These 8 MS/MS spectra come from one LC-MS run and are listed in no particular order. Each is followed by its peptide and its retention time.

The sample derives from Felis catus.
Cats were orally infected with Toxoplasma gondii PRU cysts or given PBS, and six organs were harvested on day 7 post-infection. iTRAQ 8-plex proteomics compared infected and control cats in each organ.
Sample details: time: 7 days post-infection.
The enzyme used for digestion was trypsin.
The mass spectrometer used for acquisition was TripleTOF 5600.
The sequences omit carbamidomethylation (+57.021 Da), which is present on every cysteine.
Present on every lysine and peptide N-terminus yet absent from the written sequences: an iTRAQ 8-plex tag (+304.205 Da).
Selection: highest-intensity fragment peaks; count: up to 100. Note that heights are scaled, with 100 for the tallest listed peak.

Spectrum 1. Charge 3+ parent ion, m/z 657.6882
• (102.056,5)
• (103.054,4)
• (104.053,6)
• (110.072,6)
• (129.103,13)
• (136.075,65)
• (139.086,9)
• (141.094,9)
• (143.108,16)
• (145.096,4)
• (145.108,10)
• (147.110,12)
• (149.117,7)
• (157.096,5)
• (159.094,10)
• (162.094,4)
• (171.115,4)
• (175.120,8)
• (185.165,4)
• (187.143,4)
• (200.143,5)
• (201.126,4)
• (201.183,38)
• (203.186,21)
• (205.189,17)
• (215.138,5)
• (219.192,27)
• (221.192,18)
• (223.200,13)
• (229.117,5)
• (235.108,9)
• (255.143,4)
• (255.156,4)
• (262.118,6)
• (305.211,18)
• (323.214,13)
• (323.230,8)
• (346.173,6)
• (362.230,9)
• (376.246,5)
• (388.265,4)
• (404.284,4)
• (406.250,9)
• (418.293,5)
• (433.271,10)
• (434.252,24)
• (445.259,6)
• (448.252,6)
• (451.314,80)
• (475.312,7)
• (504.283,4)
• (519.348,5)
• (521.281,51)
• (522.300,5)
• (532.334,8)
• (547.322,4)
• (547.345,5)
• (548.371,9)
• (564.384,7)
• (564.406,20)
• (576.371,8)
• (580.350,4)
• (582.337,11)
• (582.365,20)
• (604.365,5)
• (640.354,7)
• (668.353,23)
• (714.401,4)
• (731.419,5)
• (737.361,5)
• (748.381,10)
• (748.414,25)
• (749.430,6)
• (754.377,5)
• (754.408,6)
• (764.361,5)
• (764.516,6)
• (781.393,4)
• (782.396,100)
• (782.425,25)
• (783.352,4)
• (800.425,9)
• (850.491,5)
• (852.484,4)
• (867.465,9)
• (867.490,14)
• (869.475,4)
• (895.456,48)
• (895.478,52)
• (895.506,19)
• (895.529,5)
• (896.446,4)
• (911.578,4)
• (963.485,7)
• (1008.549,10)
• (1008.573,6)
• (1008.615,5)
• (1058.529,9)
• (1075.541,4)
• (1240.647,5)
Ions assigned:
104.053	M immonium
136.075	Y immonium
305.211	whole tag
406.250	b1
451.314	y1
521.281	b2
582.365	y2
640.354	a3
668.353	b3
782.396	b4
782.425	y4-H2O
800.425	y4
895.478	b5
963.485	y5
1008.573	b6
1240.647	b8-H2O
Match: TDFNILYSMMK
P(correct): 99%
Next best: n/a
Elution time: 49.3 minutes

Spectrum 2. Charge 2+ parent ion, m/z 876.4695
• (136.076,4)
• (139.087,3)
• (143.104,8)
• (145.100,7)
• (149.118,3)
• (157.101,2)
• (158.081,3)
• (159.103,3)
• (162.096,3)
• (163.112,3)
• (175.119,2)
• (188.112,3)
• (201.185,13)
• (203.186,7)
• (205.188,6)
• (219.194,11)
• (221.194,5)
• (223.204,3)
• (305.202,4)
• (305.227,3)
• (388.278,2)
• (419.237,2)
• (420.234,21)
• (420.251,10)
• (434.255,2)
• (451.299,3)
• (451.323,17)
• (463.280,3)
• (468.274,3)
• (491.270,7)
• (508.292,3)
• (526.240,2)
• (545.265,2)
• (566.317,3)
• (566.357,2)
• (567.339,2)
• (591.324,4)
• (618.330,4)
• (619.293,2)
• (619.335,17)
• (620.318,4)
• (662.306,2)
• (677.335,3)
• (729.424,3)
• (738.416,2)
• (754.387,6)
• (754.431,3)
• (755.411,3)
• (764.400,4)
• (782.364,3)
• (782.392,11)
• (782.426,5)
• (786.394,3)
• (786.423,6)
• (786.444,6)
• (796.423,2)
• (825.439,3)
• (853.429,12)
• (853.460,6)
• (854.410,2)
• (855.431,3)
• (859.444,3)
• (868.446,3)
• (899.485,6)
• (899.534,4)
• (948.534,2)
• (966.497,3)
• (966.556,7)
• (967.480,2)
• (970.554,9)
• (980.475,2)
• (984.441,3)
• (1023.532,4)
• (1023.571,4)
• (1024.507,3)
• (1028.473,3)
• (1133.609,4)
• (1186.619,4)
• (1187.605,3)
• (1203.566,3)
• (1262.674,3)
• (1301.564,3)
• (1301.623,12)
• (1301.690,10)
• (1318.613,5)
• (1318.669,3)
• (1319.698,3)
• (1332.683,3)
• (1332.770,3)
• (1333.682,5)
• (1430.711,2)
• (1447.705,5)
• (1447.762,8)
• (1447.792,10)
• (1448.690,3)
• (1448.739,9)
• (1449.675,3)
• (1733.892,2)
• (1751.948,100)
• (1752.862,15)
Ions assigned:
136.076	Y immonium
420.234	b1
451.323	y1
463.280	a2
491.270	b2
619.335	b3
764.400	b4-H2O
782.392	b4
786.423	y4
825.439	a5
853.429	b5
966.497	b6
970.554	y6
1023.532	b7
1133.609	y7
1186.619	b8
1301.623	b9
1332.683	y9
Match: DAQYALGYDK
P(correct): 99%
Next best: n/a
Elution time: 25.5 minutes

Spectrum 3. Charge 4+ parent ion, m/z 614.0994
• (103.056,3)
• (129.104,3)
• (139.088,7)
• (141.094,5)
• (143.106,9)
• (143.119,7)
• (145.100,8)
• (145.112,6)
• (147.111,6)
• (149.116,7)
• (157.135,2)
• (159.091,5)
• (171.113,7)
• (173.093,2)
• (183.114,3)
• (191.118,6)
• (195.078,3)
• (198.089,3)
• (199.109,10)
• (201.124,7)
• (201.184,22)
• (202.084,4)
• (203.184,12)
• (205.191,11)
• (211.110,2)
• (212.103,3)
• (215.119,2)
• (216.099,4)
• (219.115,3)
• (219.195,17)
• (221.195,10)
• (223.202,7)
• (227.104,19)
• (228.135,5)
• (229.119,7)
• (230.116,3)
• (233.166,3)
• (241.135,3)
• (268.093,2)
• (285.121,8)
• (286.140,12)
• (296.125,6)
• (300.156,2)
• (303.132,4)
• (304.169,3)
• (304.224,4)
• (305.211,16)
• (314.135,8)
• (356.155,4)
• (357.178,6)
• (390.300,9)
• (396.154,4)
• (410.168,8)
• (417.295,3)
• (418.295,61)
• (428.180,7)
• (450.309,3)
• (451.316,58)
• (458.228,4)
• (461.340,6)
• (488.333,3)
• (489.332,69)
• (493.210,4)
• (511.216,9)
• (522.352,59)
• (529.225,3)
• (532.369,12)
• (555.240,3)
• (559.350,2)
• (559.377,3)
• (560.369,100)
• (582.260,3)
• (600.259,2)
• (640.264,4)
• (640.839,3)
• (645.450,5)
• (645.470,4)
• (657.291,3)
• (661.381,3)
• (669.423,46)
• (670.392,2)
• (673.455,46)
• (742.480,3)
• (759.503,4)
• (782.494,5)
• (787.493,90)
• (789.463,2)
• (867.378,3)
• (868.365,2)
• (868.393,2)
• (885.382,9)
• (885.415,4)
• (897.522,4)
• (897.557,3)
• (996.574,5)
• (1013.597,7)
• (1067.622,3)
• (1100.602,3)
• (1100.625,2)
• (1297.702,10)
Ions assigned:
143.119	int. GL-CO
171.113	int. GL
173.093	int. TA
199.109	int. PE-CO
201.124	int. LD-CO
212.103	int. NP
216.099	int. NT
227.104	int. PE
228.135	int. LN
229.119	int. LD
286.140	int. GLD
296.125	int. PES-H2O
305.211	whole tag
314.135	int. PES
390.300	a1
418.295	b1
451.316	y1
461.340	a2
489.332	b2
522.352	y2
529.225	int. PESNT
532.369	a3
560.369	b3
600.259	int. PESNTA
669.423	y3
673.455	b4
759.503	a5
782.494	y4
787.493	b5
897.522	y5
996.574	b7-NH3
1013.597	b7
1067.622	y7
1100.625	b8
1297.702	b10-H2O
Match: LAALNPESNTAGLDIFAK
P(correct): 99%
Next best: n/a
Elution time: 48.2 minutes

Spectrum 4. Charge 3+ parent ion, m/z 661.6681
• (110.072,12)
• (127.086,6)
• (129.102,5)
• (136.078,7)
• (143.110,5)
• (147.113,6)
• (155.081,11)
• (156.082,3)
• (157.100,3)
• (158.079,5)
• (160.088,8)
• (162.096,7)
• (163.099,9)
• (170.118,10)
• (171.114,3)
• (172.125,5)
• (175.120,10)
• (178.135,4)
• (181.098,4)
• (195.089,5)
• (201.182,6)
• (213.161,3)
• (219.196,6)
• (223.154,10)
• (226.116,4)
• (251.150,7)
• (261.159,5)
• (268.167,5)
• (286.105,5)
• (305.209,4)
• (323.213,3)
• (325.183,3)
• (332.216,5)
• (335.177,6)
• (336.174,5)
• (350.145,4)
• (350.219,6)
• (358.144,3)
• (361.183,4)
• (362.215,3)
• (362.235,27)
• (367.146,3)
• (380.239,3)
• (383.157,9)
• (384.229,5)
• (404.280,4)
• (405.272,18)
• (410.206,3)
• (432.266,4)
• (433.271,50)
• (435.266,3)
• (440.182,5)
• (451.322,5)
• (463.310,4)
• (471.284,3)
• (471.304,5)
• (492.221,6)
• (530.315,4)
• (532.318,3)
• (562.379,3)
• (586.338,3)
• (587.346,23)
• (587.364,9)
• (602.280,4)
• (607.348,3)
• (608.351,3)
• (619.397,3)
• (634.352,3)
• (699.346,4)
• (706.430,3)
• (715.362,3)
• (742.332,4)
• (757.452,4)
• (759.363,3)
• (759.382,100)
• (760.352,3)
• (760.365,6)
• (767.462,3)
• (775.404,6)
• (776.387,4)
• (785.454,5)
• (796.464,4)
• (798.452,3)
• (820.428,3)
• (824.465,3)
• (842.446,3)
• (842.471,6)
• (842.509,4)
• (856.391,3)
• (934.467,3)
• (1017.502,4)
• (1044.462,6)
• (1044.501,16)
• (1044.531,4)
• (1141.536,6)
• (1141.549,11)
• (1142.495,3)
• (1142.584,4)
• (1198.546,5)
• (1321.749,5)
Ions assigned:
127.086	int. PG-CO
155.081	int. PG
171.114	int. GL
175.120	y1
181.098	y3^2
268.167	int. PGL
286.105	int. P(+15.99)GD
361.183	y3
362.235	b1
383.157	int. PP(+15.99)GD
405.272	a2
410.206	int. PGPTG
433.271	b2
492.221	y4
530.315	b3
587.346	b4
757.452	a6
759.382	y7
785.454	b6
824.465	b7-H2O
842.471	b7
856.391	y8-H2O
1044.462	y10
1141.536	y11
1198.546	y12
Match: GAPGPTGPP(+15.99)GDPGLMGER
P(correct): 98%
Next best: n/a
Elution time: 24.2 minutes

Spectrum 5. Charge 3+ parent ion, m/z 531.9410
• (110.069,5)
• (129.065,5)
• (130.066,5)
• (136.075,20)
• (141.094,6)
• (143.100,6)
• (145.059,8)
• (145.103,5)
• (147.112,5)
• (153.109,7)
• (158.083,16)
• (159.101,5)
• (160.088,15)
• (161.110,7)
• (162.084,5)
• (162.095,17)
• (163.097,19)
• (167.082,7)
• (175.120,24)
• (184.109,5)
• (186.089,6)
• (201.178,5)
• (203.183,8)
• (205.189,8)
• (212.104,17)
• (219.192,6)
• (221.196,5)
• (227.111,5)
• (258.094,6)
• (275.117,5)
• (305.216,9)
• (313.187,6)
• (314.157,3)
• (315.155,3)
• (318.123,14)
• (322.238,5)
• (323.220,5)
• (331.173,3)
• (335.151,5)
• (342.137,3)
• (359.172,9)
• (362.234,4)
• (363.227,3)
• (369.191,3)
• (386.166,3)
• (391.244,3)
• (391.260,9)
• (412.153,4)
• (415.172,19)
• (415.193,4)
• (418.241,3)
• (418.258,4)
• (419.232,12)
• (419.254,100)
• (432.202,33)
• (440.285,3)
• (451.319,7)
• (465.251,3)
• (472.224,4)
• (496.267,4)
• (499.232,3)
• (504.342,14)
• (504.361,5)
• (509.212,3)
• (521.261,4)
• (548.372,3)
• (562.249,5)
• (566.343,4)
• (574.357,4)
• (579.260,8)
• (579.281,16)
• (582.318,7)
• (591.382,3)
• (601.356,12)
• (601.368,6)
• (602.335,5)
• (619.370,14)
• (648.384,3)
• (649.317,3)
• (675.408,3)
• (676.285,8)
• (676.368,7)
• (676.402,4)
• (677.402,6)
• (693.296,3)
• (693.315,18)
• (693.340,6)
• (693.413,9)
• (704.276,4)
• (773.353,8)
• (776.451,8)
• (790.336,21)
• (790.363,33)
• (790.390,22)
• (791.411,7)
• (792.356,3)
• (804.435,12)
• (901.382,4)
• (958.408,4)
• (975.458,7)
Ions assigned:
145.059	int. SG
175.120	y1
184.109	int. PN-CO
186.089	int. GQ
212.104	int. PN
258.094	int. PC
305.216	whole tag
318.123	y2-NH3
335.151	y2
359.172	int. PNF
391.260	a1
415.172	y3-NH3
419.254	b1
432.202	y3
504.342	a2
562.249	y4-NH3
579.281	y4
591.382	a3
601.356	b3-H2O
602.335	b3-NH3
619.370	b3
676.285	y5-NH3
676.402	b4
693.315	y5
773.353	y6-NH3
790.363	y6
901.382	y7-NH3
958.408	y8-NH3
975.458	y8
Match: NLSGQPNFPCR
P(correct): 99%
Next best: n/a
Elution time: 23.3 minutes

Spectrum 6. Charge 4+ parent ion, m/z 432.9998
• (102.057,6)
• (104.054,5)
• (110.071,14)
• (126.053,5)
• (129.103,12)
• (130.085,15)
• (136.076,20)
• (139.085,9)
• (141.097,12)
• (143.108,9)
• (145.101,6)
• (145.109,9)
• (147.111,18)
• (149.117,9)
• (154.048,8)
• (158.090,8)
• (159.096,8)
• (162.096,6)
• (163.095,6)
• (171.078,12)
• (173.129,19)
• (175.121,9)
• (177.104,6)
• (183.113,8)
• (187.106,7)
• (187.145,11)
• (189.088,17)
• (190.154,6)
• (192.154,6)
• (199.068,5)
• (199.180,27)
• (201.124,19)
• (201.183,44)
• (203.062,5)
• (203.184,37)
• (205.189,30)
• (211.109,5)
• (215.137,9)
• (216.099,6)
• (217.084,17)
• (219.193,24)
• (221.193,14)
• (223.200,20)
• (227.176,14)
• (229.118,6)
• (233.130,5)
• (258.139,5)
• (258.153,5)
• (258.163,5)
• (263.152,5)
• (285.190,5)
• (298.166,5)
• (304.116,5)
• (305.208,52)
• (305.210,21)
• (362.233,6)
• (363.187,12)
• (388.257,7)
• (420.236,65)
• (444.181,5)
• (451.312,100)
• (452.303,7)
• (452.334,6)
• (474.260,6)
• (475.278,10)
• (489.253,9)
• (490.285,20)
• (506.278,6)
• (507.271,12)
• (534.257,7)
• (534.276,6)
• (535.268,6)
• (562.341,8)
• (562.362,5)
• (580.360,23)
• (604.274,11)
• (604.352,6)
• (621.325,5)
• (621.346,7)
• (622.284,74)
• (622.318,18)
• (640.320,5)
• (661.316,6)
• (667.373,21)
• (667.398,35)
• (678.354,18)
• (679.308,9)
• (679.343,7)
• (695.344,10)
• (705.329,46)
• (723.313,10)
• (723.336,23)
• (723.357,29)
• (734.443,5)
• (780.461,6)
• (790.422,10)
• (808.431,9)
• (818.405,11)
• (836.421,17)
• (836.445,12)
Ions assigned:
305.210	whole tag
420.236	b1
451.312	y1
489.253	b2-H2O
507.271	b2
562.341	y2-H2O
580.360	y2
604.274	b3-H2O
622.284	b3
667.398	y3
695.344	a4
705.329	b4-H2O
723.336	b4
780.461	y4
808.431	a5
818.405	b5-H2O
836.421	b5
Match: DSDTLILSEK
P(correct): 99%
Next best: n/a
Elution time: 27.9 minutes

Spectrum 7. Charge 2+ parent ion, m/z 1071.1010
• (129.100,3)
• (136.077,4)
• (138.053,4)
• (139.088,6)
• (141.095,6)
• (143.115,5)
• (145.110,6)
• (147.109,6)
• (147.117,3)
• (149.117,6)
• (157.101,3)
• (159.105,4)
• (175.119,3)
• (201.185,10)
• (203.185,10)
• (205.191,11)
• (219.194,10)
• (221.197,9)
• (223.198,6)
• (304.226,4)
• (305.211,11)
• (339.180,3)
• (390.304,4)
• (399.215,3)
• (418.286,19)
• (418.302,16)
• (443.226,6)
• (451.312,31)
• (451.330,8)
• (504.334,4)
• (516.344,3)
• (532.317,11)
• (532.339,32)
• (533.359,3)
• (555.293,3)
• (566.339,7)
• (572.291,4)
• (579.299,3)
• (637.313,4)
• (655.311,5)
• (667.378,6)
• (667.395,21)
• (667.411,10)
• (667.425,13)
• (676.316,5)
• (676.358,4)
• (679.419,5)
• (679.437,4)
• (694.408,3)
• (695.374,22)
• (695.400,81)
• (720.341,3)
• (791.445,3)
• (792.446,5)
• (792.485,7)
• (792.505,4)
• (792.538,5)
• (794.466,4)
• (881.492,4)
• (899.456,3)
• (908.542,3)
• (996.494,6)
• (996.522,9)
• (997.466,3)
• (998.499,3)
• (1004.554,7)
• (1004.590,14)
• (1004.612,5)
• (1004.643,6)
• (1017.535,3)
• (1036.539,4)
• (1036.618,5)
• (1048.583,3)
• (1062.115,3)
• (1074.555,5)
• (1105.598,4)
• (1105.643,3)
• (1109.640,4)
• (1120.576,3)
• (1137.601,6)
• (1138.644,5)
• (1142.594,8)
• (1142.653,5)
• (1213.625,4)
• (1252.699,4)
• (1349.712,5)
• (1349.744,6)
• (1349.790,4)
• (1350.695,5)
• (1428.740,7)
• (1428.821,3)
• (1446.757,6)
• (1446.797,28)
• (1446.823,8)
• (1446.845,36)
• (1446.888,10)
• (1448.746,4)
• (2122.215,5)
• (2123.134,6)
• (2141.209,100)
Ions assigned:
136.077	Y immonium
305.211	whole tag
390.304	a1
418.302	b1
443.226	int. PPFT
451.312	y1
532.339	b2
566.339	y2
655.311	int. PPFTPD
667.411	a3
679.437	y3
695.400	b3
792.446	b4
792.505	y4
1004.590	y6
1062.115	precursor-H2O^2
1105.643	y7
1120.576	b7-NH3
1252.699	y8
1349.712	b9
1349.744	y9
1428.821	y10-H2O
1446.823	y10
2141.209	precursor
Match: LNYPPFTPDILDK
P(correct): 99%
Next best: n/a
Elution time: 45.0 minutes

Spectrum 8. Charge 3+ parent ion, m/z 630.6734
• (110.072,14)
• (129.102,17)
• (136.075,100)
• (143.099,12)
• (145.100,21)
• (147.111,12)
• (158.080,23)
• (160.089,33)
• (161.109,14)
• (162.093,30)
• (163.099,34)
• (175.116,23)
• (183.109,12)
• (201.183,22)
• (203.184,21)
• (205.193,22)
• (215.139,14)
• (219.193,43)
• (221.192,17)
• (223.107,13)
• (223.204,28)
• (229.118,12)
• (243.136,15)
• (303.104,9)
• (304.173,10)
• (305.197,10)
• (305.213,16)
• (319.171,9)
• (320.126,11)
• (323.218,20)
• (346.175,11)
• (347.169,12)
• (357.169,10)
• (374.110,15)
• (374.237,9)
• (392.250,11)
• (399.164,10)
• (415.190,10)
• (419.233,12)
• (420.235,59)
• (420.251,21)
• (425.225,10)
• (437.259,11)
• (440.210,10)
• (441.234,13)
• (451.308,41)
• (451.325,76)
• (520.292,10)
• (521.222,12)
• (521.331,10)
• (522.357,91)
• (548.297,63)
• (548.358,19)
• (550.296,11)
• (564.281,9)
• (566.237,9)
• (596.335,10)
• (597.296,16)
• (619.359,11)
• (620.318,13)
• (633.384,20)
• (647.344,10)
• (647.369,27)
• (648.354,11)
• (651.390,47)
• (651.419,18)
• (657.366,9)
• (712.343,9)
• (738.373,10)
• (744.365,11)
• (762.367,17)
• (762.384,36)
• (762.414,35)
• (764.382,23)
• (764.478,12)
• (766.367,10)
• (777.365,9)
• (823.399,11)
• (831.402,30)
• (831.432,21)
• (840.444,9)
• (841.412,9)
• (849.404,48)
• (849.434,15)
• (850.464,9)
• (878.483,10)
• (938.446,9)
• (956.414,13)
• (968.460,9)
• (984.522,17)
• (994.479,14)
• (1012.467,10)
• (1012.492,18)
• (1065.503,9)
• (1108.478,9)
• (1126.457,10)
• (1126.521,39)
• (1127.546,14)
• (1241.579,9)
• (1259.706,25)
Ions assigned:
136.075	Y immonium
305.213	whole tag
374.237	y4-NH3^2
392.250	a1
420.235	b1
451.325	y1
522.357	y2
548.297	b2
633.384	y3-H2O
647.369	b3
651.390	y3
762.384	b4
764.478	y4
831.402	b5-H2O
849.434	b5
994.479	b6-H2O
1012.492	b6
1126.521	b7
Match: DQVDSYNLEAK
P(correct): 99%
Next best: n/a
Elution time: 24.8 minutes